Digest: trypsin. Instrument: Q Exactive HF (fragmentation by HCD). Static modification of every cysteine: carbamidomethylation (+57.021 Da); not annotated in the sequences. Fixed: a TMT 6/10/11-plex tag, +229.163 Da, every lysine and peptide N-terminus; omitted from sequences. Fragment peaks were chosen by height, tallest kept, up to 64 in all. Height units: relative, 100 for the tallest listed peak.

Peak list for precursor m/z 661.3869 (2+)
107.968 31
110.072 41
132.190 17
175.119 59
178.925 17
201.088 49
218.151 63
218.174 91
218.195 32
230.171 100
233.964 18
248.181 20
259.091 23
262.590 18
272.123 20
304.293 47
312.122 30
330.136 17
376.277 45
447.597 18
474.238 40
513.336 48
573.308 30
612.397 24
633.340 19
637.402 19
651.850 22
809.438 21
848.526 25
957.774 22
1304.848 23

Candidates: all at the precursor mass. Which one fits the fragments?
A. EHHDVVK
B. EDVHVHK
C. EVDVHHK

Choice B, EDVHVHK.

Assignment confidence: very strong, 98%
Ions assigned: 110.072 imm(H), 230.171 cleaved tag, 376.277 y1, 474.238 b2, 513.336 y2, 573.308 b3, 612.397 y3, 809.438 b5, 848.526 y5